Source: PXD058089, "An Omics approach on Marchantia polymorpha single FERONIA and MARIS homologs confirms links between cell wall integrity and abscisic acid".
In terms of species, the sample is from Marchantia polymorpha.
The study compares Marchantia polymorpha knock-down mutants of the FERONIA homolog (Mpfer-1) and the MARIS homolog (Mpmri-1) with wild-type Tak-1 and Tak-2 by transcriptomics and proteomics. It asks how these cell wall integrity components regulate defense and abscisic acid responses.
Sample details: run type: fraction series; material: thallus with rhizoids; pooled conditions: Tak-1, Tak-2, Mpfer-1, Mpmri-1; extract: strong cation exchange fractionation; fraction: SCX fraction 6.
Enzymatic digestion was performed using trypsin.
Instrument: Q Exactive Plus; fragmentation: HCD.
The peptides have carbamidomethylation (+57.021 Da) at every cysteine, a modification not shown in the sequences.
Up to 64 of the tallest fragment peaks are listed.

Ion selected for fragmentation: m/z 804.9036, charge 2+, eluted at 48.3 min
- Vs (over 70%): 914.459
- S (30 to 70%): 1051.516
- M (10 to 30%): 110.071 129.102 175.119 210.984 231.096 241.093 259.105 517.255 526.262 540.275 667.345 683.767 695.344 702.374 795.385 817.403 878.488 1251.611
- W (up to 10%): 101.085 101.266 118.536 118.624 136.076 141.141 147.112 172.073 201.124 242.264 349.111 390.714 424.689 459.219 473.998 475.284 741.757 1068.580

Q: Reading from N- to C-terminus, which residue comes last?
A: Residue: arginine (R).

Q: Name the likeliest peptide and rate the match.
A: GNSVTVHPDEDVIAR - 0.99

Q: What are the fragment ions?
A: Imm-H = 110.071, b2 = 172.073, y1 = 175.119, VT internal = 201.124, b3-H2O = 241.093, b3 = 259.105, b5 = 459.219, y9-H2O++ = 517.255, y9++ = 526.262, b6-H2O = 540.275, y12-NH3++ = 667.345, b7 = 695.344, y6 = 702.374, y7 = 817.403, y8 = 914.459, y9 = 1051.516